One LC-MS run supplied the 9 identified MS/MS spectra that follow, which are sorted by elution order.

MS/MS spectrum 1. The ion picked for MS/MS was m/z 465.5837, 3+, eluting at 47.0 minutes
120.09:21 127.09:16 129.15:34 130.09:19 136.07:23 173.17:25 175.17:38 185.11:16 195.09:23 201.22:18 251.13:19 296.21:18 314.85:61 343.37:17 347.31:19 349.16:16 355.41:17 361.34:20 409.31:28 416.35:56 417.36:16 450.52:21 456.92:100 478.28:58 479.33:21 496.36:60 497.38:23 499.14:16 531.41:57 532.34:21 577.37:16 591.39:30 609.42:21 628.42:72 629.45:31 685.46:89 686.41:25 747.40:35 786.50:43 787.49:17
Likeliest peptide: HGTISLTGPDLQR (almost certain, 99%)
Matched intensity: 62%; Stretches of unproven order: H1-G2, L11-Q12
Explained peaks:
- y1, 175.17
- y3, 416.35
- y4, 531.41
- y5, 628.42
- y5++, 314.85
- y6, 685.46
- y6++, 343.37
- y7, 786.50
- y8++, 450.52
- b2, 195.09
- b3, 296.21
- b4, 409.31
- b5, 496.36
- b6, 609.42
- b5-H2O, 478.28
- y3 M+1, 417.36
- b5-H2O M+1, 479.33
- b5 M+1, 497.38
- y4 M+1, 532.34
- y6 M+1, 686.41
- y7 M+1, 787.49

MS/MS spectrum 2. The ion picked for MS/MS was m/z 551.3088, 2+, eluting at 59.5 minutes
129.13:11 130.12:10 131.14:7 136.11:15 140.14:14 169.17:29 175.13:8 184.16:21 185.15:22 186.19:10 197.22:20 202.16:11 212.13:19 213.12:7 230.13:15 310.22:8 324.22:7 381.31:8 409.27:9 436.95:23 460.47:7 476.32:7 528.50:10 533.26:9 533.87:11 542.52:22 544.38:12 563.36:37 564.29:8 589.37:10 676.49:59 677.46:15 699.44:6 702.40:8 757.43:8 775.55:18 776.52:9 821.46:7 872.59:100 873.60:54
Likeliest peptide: QTPVICLTAR (highly likely, 90%)
Explained peaks:
- y1, 175.13
- y4, 460.47
- y5, 563.36
- y6, 676.49
- y7, 775.55
- y8, 872.59
- y8++, 436.95
- b2, 230.13
- b2-H2O, 212.13
- b3-NH3, 310.22
- b4-NH3, 409.27
- a2, 202.16
- p-H2O++, 542.52
- y5 M+1, 564.29
- y6 M+1, 677.46
- y7 M+1, 776.52
- y8 M+1, 873.60

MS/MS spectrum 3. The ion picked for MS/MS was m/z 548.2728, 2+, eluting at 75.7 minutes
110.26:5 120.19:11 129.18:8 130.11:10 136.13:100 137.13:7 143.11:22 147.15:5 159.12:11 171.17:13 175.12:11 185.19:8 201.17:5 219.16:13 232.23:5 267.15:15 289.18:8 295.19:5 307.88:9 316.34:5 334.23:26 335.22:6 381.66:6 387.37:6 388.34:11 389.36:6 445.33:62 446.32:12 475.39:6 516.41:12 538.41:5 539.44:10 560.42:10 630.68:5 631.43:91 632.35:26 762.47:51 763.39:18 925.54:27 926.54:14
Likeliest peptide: GLYMWGGVGR (almost certain, 99%)
Matched intensity: 75%; Stretches of unproven order: G1-L2, G7-V8
Explained peaks:
- y1, 175.12
- y2, 232.23
- y4, 388.34
- y5, 445.33
- y6, 631.43
- y7, 762.47
- y7++, 381.66
- y8, 925.54
- b2, 171.17
- b3, 334.23
- a2, 143.11
- p-H2O++, 539.44
- Y immonium, 136.13
- W immonium, 159.12
- y5 M+1, 446.32
- y6 M+1, 632.35
- y7 M+1, 763.39
- y8 M+1, 926.54

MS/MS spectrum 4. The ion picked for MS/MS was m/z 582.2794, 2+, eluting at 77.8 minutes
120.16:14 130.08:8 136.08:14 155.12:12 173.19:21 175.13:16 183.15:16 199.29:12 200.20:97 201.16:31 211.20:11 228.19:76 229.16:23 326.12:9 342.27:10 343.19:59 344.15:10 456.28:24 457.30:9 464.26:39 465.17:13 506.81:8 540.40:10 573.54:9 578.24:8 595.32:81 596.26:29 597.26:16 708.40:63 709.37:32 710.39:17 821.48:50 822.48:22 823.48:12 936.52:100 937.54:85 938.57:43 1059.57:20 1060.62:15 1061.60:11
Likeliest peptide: NLDLIMGCER (highly likely, 90%)
Explained peaks:
- y1, 175.13
- y4, 464.26
- y5, 595.32
- y6, 708.40
- y7, 821.48
- y8, 936.52
- b2, 228.19
- b3, 343.19
- b4, 456.28
- y5-NH3, 578.24
- b2-NH3, 211.20
- b3-NH3, 326.12
- a2, 200.20
- p-H2O++, 573.54
- b4 M+1, 457.30
- y4 M+1, 465.17
- y5 M+1, 596.26
- y6 M+1, 709.37
- y7 M+1, 822.48

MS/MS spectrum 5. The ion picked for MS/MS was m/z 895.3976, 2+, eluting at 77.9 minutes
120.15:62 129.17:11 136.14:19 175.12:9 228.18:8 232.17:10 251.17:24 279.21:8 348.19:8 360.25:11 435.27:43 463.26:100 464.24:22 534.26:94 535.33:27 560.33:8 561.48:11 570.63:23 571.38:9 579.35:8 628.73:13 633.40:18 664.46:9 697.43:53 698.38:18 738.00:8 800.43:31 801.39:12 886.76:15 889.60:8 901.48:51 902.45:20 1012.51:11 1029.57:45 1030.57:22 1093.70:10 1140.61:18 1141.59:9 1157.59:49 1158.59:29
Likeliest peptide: [-17.0265]-QGFFAVQQTCPHCQGR (highly likely, 90%)
Explained peaks:
- y1, 175.12
- y2, 232.17
- y3, 360.25
- y6, 697.43
- y7, 800.43
- y8, 901.48
- y9, 1029.57
- y10, 1157.59
- y10++, 579.35
- y13++, 738.00
- b5, 534.26
- b6, 633.40
- b8, 889.60
- b10, 1093.70
- y9-NH3, 1012.51
- y10-NH3, 1140.61
- a4, 435.27
- y4 or b4, 463.26
- y12++ or b12++, 664.46
- p-H2O++, 886.76
- F immonium, 120.15
- b5 M+1, 535.33
- y6 M+1, 698.38
- y7 M+1, 801.39
- y8 M+1, 902.45
- y9 M+1, 1030.57
- y10-NH3 M+1, 1141.59
- y10 M+1, 1158.59

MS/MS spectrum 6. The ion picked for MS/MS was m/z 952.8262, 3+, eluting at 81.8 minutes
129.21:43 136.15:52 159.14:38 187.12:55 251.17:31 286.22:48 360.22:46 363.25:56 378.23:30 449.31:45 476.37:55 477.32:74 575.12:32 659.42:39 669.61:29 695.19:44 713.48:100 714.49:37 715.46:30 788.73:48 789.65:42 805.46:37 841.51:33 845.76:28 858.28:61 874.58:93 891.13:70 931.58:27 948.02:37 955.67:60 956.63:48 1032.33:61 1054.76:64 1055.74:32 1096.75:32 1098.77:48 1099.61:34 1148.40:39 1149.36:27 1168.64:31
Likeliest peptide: SVVYICEHNTNGAMGIIVNKPLENLK (highly likely, 90%)
Explained peaks:
- y6, 713.48
- y7, 841.51
- y8, 955.67
- y9, 1054.76
- y12++, 669.61
- y19++, 1032.33
- y20++, 1096.75
- y21++, 1148.40
- y24+++, 891.13
- b2, 187.12
- b3, 286.22
- b4, 449.31
- b8, 931.58
- b12++, 659.42
- b13++, 695.19
- b15++, 788.73
- b16++, 845.76
- a2, 159.14
- Y immonium, 136.15
- y6 M+1, 714.49
- y9 M+1, 1055.74

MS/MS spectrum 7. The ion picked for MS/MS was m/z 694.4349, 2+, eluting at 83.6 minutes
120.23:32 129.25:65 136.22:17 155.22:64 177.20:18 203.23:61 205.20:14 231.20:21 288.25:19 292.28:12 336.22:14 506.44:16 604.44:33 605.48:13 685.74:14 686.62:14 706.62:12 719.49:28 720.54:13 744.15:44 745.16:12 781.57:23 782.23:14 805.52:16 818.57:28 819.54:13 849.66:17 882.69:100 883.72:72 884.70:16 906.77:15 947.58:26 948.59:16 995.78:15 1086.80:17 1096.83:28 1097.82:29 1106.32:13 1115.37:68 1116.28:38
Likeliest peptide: KYTLPVLILTAR (highly likely, 90%)
Matched intensity: 26%; Stretches of unproven order: K1-Y2, P5-V6, L7-R12
Explained peaks:
- y6, 686.62
- y8, 882.69
- y9, 995.78
- y10, 1096.83
- b2, 292.28
- b4, 506.44
- p-H2O++, 685.74
- Y immonium, 136.22
- y8 M+1, 883.72

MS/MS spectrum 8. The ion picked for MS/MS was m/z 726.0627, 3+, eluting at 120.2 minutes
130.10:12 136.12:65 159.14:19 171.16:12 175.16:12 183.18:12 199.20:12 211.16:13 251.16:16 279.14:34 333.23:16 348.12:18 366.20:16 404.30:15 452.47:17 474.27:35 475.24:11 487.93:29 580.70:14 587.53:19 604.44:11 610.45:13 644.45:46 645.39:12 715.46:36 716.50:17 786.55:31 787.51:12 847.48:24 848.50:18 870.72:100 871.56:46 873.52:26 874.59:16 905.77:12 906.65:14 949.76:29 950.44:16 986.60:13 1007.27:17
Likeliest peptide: VVPLPGPCAAITALSAAGLPSDR (highly likely, 90%)
Explained peaks:
- y1, 175.16
- y4, 474.27
- y6, 644.45
- y7, 715.46
- y8, 786.55
- y9, 873.52
- y10, 986.60
- b2, 199.20
- a2, 171.16
- y4 M+1, 475.24
- y6 M+1, 645.39
- y7 M+1, 716.50
- y8 M+1, 787.51
- y9 M+1, 874.59

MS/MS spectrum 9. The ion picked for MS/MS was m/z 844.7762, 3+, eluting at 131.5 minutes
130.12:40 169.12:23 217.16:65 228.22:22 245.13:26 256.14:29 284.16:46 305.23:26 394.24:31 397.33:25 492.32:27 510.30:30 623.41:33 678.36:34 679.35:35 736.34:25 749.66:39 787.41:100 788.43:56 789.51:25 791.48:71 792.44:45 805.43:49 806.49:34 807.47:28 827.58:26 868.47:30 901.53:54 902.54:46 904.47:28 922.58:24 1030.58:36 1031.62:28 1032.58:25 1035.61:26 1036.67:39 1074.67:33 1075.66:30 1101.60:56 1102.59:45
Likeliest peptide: MIPAPLLGEIPWLAENPENAATGK (highly likely, 90%)
Matched intensity: 51%; Stretches of unproven order: M1-I2, P3-P5, L7-G8, P11-L13, P17-A21, T22-K24
Explained peaks:
- y3, 305.23
- y8, 787.41
- y8++, 394.24
- y9, 901.53
- y10, 1030.58
- y11, 1101.60
- y14++, 749.66
- b2, 245.13
- b5, 510.30
- b6, 623.41
- b8++, 397.33
- b9, 922.58
- b10, 1035.61
- b5-H2O, 492.32
- b9-H2O, 904.47
- a2, 217.16
- y8 M+1, 788.43
- y10 M+1, 1031.62
- y11 M+1, 1102.59

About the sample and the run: Digested with trypsin. Setup: Orbitrap Fusion, HCD. Expect fragment mass errors of up to 0.5 m/z.